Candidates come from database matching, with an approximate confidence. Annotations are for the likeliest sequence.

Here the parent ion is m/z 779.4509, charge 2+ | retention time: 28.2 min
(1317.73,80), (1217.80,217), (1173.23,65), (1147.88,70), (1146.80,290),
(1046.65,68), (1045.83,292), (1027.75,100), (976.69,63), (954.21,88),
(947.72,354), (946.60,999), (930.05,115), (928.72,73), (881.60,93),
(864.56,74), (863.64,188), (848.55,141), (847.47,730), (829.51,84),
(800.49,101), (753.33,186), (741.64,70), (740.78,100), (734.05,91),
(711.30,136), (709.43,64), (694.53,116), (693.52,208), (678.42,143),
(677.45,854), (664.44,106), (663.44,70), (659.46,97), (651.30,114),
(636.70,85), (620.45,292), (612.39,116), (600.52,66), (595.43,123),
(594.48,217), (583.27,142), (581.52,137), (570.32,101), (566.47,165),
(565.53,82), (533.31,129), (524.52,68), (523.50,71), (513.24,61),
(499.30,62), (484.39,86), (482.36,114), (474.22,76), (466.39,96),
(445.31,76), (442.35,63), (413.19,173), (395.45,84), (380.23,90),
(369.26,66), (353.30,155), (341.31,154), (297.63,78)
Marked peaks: b3 at 341.31; b4-NH3 at 395.45; b5 at 513.24; y11++ at 523.50; y5 at 533.31; b6-H2O at 594.48; y13-H2O++ at 600.52; b6 at 612.39; y6 at 620.45; y7-H2O at 659.46; y7 at 677.45; y7 isotope at 678.42; b7-H2O at 693.52; b7 at 711.30; y9-H2O at 829.51; y9 at 847.47; y9 isotope at 848.55; b9-H2O at 863.64; b9 at 881.60; y10-H2O at 928.72; y10 at 946.60; y10 isotope at 947.72; y11-H2O at 1027.75; y11 at 1045.83; y11 isotope at 1046.65; y12 at 1146.80; y12 isotope at 1147.88; y13 at 1217.80
Match: VLQATVVAVGSGSK(cam)GK
P(correct): 65%
Runners-up: VLQATVVAVGSGSKGK(cam) [5%]
The site of the modification is ambiguous.

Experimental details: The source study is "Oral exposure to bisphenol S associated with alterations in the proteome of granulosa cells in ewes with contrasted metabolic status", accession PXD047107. Sample origin: Ovis aries. The sample: strain: Ile-de-France; material: granulosa cells from preovulatory follicles; fraction: gel band 4. Peptides were produced with trypsin as the protease. Measurements were performed with LTQ Orbitrap Velos as the instrument. Low-resolution MS/MS; allow 0.5 m/z on fragment masses.